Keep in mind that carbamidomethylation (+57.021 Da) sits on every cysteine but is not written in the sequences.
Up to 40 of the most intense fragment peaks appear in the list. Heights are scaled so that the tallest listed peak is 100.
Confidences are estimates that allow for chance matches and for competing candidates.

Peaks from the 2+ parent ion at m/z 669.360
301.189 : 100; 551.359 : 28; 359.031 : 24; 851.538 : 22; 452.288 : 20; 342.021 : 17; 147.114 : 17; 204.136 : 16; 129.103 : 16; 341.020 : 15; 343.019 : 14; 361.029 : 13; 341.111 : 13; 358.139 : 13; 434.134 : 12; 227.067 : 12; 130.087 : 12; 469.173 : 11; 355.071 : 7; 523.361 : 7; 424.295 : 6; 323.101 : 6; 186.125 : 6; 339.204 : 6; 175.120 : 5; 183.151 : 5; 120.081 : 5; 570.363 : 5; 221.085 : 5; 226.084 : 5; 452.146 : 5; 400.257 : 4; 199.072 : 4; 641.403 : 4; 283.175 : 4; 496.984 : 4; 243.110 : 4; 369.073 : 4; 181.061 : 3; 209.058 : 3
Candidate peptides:
#1 EDNQPLAGLVPGK - firm
Mods: none
Formula: C58H96N16O20
Backbone bonds with an ion: 7 of 12
Measured neutral mass: 1336.705 Da
Residues whose order the peaks leave open: E1-Q4, P5-L6, G8-L9
Assigned peaks: y1-H2O = 129.103 | y1-NH3 = 130.087 | y1 = 147.114 | y2-H2O = 186.125 | y2 = 204.136 | b2-H2O = 227.067 | NQ internal = 243.110 | y3-H2O = 283.175 | y3 = 301.189 | QPL internal = 339.204 | b3-H2O = 341.111 | DNQ internal = 358.139 | y4 = 400.257 | PLAGL internal = 452.288 | b4-H2O = 469.173 | PLAGLV internal = 551.359 | y6 = 570.363 | y7 = 641.403 | y9 = 851.538

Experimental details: The sample was sourced from Homo sapiens. Fragmentation = HCD.